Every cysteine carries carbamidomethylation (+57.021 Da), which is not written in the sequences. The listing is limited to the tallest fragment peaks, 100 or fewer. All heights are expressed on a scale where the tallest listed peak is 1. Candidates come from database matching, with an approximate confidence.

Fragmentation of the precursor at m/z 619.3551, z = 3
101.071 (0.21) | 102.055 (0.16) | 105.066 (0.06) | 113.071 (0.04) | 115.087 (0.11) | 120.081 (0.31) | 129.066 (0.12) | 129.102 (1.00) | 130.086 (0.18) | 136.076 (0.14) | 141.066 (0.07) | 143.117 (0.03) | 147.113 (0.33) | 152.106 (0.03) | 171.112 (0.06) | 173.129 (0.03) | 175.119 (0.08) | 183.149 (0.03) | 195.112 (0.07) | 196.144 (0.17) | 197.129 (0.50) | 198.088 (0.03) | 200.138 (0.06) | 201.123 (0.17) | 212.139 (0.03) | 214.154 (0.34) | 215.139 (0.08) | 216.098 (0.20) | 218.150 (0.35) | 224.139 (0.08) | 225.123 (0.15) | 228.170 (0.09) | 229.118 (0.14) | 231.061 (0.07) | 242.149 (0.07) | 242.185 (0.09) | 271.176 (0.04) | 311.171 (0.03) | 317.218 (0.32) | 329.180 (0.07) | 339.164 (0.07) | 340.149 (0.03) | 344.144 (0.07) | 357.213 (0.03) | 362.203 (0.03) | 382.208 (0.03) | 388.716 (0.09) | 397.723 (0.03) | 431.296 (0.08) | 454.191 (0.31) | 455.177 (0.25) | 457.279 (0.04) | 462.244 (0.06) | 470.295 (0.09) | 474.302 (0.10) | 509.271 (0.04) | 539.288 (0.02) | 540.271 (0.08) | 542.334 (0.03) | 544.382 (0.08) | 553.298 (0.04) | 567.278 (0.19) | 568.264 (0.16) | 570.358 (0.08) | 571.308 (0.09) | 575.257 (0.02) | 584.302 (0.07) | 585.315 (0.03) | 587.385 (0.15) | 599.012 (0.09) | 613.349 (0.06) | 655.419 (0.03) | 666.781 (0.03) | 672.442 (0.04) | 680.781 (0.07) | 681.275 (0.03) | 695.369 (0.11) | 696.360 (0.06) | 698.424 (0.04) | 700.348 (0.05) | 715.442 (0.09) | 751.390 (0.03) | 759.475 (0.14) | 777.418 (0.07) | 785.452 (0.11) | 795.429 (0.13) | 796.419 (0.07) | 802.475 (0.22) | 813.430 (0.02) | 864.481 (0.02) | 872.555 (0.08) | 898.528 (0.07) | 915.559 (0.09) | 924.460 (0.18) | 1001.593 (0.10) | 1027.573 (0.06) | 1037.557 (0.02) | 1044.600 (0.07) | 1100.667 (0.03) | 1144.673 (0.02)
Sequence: QLDDLKVELSQLR(+0.98)VAK
Probability correct: 0.99
Molecular formula: C81H142N22O27 | Share of listed intensity explained: 68% | From protein: Large ribosomal subunit protein uL29 (RPL35, P42766) | Position in protein: 20-35 | Organism: Homo sapiens
Annotation: 147.11 = y1 | 218.15 = y2 | 317.22 = y3 | 474.30 = y4 | 587.39 = y5 | 715.44 = y6 | 802.48 = y7 | 915.56 = y8 | 1044.60 = y9 | 242.15 = b2 | 571.31 = b10(2+) | 129.10 = y1-H2O | 130.09 = y1-NH3 | 200.14 = y2-H2O | 201.12 = y2-NH3 | 457.28 = y4-NH3 | 570.36 = y5-NH3 | 698.42 = y6-NH3 | 785.45 = y7-NH3 | 898.53 = y8-NH3 | 1027.57 = y9-NH3 | 224.14 = b2-H2O | 225.12 = b2-NH3 | 339.16 = b3-H2O | 340.15 = b3-NH3 | 454.19 = b4-H2O | 455.18 = b4-NH3 | 567.28 = b5-H2O | 568.26 = b5-NH3 | 695.37 = b6-H2O | 696.36 = b6-NH3 | 795.43 = b7-NH3 | 397.72 = b7-H2O(2+) | 924.46 = b8-NH3 | 462.24 = b8-H2O(2+) | 1037.56 = b9-NH3 | 101.07 = a1 | 214.15 = a2 | 329.18 = a3 | 613.35 = prec-H2O(3+) | 143.12 = int. VA-CO | 171.11 = int. VA | 198.09 = int. SQ-H2O | 216.10 = int. SQ | 228.17 = int. KV | 229.12 = int. LD | 231.06 = int. DD | 242.19 = int. LK | 271.18 = int. LR(+0.98) | 344.14 = int. LDD | 357.21 = int. DLK | 470.30 = int. LKVE | 102.06 = immonium E

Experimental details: Species: Homo sapiens. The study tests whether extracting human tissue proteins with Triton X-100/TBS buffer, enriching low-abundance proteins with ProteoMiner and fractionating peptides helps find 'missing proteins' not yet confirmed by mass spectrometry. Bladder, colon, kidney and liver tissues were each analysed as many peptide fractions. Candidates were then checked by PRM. Protease for the digest: trypsin. Fragmentation: HCD.